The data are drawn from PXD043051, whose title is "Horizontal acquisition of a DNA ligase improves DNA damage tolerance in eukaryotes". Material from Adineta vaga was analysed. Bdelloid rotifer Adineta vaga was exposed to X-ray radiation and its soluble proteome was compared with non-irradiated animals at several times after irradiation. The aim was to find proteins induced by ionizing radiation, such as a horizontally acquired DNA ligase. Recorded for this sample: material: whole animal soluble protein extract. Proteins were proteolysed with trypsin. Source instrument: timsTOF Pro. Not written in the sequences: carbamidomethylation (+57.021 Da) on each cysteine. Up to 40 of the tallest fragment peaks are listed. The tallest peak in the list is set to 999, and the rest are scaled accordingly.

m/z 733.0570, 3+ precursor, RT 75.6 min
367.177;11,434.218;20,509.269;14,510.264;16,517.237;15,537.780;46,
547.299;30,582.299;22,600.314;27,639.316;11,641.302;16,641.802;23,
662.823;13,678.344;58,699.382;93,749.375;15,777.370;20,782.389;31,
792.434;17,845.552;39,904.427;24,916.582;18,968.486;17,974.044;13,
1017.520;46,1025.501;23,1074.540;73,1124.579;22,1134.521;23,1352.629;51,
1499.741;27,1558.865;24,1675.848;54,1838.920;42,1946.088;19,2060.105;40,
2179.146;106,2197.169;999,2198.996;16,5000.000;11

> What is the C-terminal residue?
Lysine, i.e. K.

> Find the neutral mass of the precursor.
Evaluating 3 × (m/z − 1.00728) gives 2196.149 Da.

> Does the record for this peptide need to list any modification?
None to report.

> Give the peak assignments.
  845.552 y7+
  916.582 y8+
  1558.865 y13+
  2060.105 y18+
  639.316 b6+
  904.427 b8+
  517.237 b9++
  1134.521 b10+
  641.302 b11++
  1352.629 b12+
  1675.848 b15+
  1838.920 b16+
  1017.520 b18-NH3++
  2197.169 precursor+
  641.802 b11++ isotope

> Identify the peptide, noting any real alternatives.
HDSSIVHQETFAPILYVLK
How sure: firm
Likely interfering peptide: YHVTVVPGDGVGPELMLCVR (3+), giving y3+ 434.218, b5+ 600.314, y5+ 678.344, b6+ 699.382, b9+ 968.486, b10+ 1025.501, y9+ 1074.540, b11+ 1124.579, y14+ 1499.741